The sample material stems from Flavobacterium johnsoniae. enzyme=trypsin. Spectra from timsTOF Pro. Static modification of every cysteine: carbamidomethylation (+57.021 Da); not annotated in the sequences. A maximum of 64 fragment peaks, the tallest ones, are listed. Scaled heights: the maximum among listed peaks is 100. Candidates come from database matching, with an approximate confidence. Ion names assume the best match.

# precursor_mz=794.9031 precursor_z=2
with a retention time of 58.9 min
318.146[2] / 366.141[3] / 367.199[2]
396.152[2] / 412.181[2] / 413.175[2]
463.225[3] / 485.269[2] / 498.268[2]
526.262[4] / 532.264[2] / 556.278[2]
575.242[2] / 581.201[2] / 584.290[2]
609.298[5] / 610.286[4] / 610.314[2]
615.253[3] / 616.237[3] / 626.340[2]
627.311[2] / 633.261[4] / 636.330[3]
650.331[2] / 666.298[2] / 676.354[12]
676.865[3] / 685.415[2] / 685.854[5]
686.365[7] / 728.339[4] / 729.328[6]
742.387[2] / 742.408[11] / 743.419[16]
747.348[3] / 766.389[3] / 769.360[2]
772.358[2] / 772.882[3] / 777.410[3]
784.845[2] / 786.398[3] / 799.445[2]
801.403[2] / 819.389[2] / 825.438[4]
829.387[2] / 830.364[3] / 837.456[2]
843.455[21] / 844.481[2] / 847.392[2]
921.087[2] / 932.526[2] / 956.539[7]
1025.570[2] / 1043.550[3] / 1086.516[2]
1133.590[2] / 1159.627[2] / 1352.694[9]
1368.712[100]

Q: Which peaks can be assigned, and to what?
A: y6 at 742.408, y7 at 843.455, y8 at 956.539, y11²⁺ at 636.330, y12 at 1368.712, y13²⁺ at 766.389, b3 at 318.146, b6 at 633.261, b8 at 847.392, y7-H2O at 825.438, y9-H2O at 1025.570, b6-H2O at 615.253, b6-NH3 at 616.237, b7-H2O at 728.339, b8-H2O at 829.387, b8-NH3 at 830.364, int(PNNS) at 413.175, int(PNNSL) at 526.262, int(PNNSLT) at 627.311

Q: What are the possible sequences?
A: GYPNNSLTPIIEDR (0.99)

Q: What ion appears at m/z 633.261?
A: Peak at m/z 633.261, assigned b6: the first 6 residues (GYPNNS), charge 1+.

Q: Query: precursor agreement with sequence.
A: Taking 794.9019 as the calculated m/z, the error equals +1.5 ppm.